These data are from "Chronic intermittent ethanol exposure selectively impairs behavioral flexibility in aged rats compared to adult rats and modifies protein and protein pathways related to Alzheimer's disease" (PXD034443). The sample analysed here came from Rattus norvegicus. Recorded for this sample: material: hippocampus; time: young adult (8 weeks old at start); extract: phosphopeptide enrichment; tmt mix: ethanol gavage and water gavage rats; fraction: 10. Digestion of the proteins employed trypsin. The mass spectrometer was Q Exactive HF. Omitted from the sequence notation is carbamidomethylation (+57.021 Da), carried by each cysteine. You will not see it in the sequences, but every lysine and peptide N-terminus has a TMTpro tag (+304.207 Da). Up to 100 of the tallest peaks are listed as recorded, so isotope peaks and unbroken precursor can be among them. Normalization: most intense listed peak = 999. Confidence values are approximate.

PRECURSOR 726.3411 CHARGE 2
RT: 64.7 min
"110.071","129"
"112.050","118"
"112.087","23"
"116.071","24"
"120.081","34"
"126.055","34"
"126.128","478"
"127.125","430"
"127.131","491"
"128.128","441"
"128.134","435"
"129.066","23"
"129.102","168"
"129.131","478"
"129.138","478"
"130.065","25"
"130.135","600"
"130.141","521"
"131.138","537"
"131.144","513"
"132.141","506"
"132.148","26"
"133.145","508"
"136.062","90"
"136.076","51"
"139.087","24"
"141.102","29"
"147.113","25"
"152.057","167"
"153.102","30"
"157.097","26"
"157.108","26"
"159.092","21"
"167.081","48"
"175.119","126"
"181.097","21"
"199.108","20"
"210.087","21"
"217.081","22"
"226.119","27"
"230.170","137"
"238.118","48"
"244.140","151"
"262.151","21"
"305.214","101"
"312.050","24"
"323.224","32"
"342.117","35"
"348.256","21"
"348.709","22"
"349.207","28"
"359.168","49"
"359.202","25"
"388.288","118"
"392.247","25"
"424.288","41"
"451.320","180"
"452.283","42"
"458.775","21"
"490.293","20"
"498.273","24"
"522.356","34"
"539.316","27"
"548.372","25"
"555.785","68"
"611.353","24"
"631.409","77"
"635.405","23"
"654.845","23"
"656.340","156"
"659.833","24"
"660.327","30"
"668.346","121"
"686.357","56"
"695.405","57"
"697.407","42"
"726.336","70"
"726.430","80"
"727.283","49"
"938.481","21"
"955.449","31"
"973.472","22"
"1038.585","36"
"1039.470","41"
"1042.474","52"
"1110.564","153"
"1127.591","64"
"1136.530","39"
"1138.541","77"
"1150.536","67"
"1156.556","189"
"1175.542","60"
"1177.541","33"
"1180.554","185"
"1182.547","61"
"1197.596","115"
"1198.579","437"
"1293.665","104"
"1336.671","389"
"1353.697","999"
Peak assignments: y1+ +R = 175.119, y2+ +S[+79.9663] = 342.117, b1+ +F = 452.283, b2+ +S = 539.316, b6++ = 498.273, b7+ +D = 1110.564, b7++ = 555.785, y1-H2O+ = 157.108, y2-H3PO4+ = 244.140, y3-H3PO4+ = 359.168, a1+ = 424.288, prec++ = 726.336, imm(R-NH3) = 112.087, imm(F) = 120.081, imm(W) = 159.092, tag ion = 305.214, tag reporter = 126.128, tag reporter = 127.125, tag reporter = 127.131, tag reporter = 128.128, tag reporter = 128.134, tag reporter = 129.131, tag reporter = 129.138, tag reporter = 130.135, tag reporter = 130.141, tag reporter = 131.138, tag reporter = 131.144, tag reporter = 132.141, tag reporter = 132.148, tag reporter = 133.145
Suggested sequence: FSWGGRDS[+79.9663]R
Confidence: 0.90
Modified residues: phosphorylation on S8
Formula: C54[13C]7H92N17[15N]2O20P
Calculated mass: 1450.6679 Da
Explained intensity: 57%
Bonds covered: 5 of 8
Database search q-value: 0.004
Order taken from the database: W3-R6